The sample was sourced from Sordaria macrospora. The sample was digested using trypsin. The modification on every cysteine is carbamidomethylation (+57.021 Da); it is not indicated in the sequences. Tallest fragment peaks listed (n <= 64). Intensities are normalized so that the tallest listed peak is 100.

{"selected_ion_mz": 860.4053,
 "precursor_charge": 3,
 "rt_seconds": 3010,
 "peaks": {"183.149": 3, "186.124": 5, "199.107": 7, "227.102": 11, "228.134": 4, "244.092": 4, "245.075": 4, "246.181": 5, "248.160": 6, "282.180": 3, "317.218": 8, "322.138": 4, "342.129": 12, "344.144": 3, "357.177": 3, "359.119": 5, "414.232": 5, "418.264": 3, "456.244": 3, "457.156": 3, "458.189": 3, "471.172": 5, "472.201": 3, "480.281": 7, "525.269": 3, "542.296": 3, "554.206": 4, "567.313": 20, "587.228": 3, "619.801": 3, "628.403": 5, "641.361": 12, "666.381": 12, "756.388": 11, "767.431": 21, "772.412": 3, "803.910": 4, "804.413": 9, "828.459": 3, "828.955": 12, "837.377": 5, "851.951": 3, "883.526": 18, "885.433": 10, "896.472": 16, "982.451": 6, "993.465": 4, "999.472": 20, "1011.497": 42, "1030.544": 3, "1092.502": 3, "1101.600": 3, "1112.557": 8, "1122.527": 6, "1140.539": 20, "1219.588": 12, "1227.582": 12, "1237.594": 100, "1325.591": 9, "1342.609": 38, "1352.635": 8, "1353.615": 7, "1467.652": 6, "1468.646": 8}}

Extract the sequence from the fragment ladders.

The precursor m/z of 860.4053 at charge 3+ translates to a neutral mass of 2578.194 Da.

With water plus a proton (19.018) as the starting point, the y ladder from the C-terminus reads:
y2 246.181: +227.163 = a mass that would fit K + V
y3 317.218: +71.037 = A
y4 480.281: +163.063 = Y
y5 567.313: +87.032 = S
y6 666.381: +99.068 = V
y7 767.431: +101.050 = T
y8 896.472: +129.041 = E
y9 1011.497: +115.025 = D
y10 1140.539: +129.042 = E
y11 1237.594: +97.055 = P
y13 1467.652: +230.058 = perhaps D + D
How far from the last y ion to MH+? 1111.55 = residues not identified by this step

Here is the b series, read from the N-terminus and starting from a proton (1.007):
b2 186.124: +185.117 = a mass that would fit G + K
b4 414.232: +228.108 = a mass that would fit D + L/I, or E + V, or M + P
b5 542.296: +128.064 = Q
b6 641.361: +99.065 = V
b7 756.388: +115.027 = D
b8 885.433: +129.045 = E
b9 999.472: +114.039 = N
b10 1112.557: +113.085 = L/I
b11 1227.582: +115.025 = D
b12 1342.609: +115.027 = D

These steps get as far as <185.117><228.108>QVDENLDDPEDETVSYA<227.163>, leaving the gaps open. Read L as L or I.

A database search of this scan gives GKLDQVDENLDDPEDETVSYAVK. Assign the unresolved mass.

- GK: calculated 185.116, observed 185.117
- LD: calculated 228.111, observed 228.108
- VK: calculated 227.163, observed 227.163
Calculated mass 2578.192 Da; observed 2578.194 Da.

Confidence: confident
Fragment matches: 246.181 = y2, 317.218 = y3, 480.281 = y4, 567.313 = y5, 666.381 = y6, 767.431 = y7, 896.472 = y8, 1011.497 = y9, 1140.539 = y10, 1237.594 = y11, 1467.652 = y13, 186.124 = b2, 414.232 = b4, 542.296 = b5, 641.361 = b6, 756.388 = b7, 885.433 = b8, 999.472 = b9, 1112.557 = b10, 1227.582 = b11, 1342.609 = b12, 1122.527 = y10-H2O, 1219.588 = y11-H2O, 282.180 = b3-NH3, 199.107 = b4-NH3++, 525.269 = b5-NH3, 982.451 = b9-NH3, 1325.591 = b12-NH3, 227.102 = int(PE), 228.134 = int(QV), 244.092 = int(DQ), 245.075 = int(DE), 322.138 = int(SYA), 342.129 = int(DPE), 344.144 = int(VDE), 357.177 = int(LDQ), 359.119 = int(DEN), 457.156 = int(DDPE), 458.189 = int(DQVD), 471.172 = int(PEDE), 472.201 = int(QVDE), 1468.646 = y13 isotope
Looks chimeric with: IPGTSYAM[Oxidation]PGTPIAVTK (2+), giving 248.160 = y2, 418.264 = y4, 456.244 = b5, 628.403 = y6, 837.377 = b8, 883.526 = y9, 1092.502 = b11, 1101.600 = y11